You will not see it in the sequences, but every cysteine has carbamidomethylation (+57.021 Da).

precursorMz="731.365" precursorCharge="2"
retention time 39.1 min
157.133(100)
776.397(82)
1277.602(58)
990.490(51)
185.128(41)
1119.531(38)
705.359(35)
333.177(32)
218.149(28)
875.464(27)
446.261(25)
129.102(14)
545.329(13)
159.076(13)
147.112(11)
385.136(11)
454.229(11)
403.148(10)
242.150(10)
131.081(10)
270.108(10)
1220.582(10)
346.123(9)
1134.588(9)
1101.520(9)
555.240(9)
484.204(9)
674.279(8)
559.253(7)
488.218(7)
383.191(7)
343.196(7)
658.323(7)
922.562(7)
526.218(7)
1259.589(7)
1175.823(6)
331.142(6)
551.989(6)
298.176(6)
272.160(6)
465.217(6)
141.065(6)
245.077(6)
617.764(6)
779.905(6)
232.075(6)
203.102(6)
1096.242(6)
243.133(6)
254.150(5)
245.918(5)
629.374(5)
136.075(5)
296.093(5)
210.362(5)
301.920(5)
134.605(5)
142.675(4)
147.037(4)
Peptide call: ALGTEDVACVIDAK
Confidence: 0.99
Mods: only the fixed ones
Organism: Flavobacterium johnsoniae
Precursor neutral mass: 1460.715 Da
Residues the ladder does not order: A1-L2
Assigned peaks: 129.102 y1-H2O, 131.081 int(GT-CO), 141.065 int(GT-H2O), 147.112 y1, 157.133 a2, 159.076 int(GT), 185.128 b2, 218.149 y2, 232.075 int(AC), 242.150 b3, 245.077 int(ED), 254.150 int(LGT-H2O), 272.160 int(LGT), 331.142 int(VAC), 333.177 y3, 343.196 b4, 346.123 int(TED), 403.148 int(GTED), 446.261 y4, 454.229 b5-H2O, 488.218 int(CVID), 545.329 y5, 705.359 y6, 776.397 y7, 875.464 y8, 990.490 y9, 1101.520 y10-H2O, 1119.531 y10, 1220.582 y11, 1259.589 y12-H2O, 1277.602 y12

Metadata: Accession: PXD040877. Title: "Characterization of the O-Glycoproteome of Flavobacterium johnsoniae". The sample was obtained from Flavobacterium johnsoniae UW101. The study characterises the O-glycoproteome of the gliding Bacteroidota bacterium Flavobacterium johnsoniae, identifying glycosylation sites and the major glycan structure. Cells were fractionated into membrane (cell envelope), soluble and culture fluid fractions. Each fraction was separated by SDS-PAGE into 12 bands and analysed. Sample details: strain: UW101; extract: SDS-PAGE gel bands, trypsin digest. The digest was prepared with trypsin. The peptides were measured on Orbitrap Fusion Lumos.